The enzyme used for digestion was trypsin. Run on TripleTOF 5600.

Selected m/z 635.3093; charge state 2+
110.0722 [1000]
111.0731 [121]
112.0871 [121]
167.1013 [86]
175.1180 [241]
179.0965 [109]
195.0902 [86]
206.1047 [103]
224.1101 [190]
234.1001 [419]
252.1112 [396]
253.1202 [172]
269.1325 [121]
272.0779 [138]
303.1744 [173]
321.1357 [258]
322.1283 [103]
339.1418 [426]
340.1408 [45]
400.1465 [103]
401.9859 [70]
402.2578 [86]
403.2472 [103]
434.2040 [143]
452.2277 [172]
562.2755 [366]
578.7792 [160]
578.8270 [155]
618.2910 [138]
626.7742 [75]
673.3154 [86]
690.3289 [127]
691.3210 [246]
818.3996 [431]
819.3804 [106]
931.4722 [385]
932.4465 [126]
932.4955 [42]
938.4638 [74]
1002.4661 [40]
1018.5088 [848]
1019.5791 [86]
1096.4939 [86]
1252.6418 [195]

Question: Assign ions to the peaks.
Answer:
175.1180 → y1+ +R
303.1744 → y2+ +Q
562.2755 → y4+ +C(+57.02)V
690.3289 → y5+ +Q
818.3996 → y6+ +Q
931.4722 → y7+ +L
1018.5088 → y8+ +S
252.1112 → b3+ +GGH
339.1418 → b4+ +S
452.2277 → b5+ +L
673.3154 → y5-NH3+
234.1001 → b3-H2O+
321.1357 → b4-H2O+
691.3210 → b7-NH3+
224.1101 → a3+
110.0722 → immonium H
112.0871 → immonium R-NH3

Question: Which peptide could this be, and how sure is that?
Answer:
1. GGHSLQQC(+57.02)VQR	confident, 99%

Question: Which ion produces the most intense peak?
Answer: m/z 110.0722 = immonium H; the immonium ion of histidine.